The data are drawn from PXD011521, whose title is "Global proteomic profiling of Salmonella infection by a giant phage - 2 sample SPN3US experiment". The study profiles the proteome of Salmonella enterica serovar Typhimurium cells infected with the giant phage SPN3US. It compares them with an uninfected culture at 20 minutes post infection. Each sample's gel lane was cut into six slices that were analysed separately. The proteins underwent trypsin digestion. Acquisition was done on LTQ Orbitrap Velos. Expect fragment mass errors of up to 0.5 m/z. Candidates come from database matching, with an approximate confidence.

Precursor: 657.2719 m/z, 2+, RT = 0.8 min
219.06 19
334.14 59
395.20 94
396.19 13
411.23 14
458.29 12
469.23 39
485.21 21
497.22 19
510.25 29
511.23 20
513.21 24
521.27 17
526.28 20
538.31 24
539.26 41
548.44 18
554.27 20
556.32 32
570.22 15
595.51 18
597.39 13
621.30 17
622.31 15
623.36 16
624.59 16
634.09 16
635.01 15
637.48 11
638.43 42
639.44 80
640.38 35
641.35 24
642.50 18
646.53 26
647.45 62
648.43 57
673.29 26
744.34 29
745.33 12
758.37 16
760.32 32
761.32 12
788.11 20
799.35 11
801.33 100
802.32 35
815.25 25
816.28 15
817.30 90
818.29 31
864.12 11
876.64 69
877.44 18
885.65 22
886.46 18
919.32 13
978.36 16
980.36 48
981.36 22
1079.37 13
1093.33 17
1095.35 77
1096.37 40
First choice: FSDYGSFDYGR, probability 0.99
Modified residues: none | Precursor error: -5.2 ppm | Backbone bonds with an ion: 5 of 10 | Precursor neutral mass: 1312.529 Da | Order taken from the database: F1-S2, D3-Y4, S6-F7, Y9-R11
Interpreted peaks: 395.20 -> y3 +YGR, 510.25 -> y4 +D, 744.34 -> y6 +SF, 801.33 -> y7 +G, 1079.37 -> y9 +DY, 513.21 -> b4, 570.22 -> b5 +G, 919.32 -> b8 +SFD, 485.21 -> a4, 396.19 -> y3 13C, 745.33 -> y6 13C, 802.32 -> y7 13C